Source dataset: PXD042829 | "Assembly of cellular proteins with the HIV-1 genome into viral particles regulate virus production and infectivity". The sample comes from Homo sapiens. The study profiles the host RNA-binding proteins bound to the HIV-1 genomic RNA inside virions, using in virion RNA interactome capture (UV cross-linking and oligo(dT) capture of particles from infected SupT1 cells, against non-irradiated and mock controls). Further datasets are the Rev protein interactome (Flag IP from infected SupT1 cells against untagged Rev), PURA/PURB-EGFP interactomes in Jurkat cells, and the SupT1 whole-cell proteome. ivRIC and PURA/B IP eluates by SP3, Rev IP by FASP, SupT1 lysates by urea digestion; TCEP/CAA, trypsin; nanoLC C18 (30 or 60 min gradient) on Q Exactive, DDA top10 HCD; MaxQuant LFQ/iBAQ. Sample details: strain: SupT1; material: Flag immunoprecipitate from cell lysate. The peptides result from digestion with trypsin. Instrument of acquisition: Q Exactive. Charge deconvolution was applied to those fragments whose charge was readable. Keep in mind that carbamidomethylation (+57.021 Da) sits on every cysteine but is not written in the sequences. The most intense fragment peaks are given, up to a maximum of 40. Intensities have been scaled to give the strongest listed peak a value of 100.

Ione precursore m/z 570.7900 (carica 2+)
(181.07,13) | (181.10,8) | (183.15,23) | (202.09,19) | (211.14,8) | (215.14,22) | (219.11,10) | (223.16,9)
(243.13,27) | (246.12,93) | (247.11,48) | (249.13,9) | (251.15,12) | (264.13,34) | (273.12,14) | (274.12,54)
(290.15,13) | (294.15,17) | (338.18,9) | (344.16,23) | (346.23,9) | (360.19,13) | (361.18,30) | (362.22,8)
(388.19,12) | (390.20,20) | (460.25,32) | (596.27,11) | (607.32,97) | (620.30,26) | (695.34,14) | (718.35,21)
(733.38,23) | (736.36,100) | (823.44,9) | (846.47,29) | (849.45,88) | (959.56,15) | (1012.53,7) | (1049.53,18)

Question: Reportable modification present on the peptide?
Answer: No reportable modification.

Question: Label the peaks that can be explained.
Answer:
m/z 215.14: IE-CO internal
m/z 243.13: IE internal
m/z 264.13: a2
m/z 273.12: y2-NH3
m/z 274.12: b2-H2O
m/z 290.15: y2
m/z 344.16: y3-NH3
m/z 361.18: y3
m/z 388.19: b3-NH3
m/z 390.20: IEF internal
m/z 460.25: y4
m/z 607.32: y5
m/z 718.35: y6-H2O
m/z 736.36: y6
m/z 849.45: y7

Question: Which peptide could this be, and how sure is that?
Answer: QYIEFVADR 99%

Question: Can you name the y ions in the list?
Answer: y2, y3, y4, y5, y6 and y7.

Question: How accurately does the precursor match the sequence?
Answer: By calculation the m/z is 570.7878, which means an error of +3.8 ppm.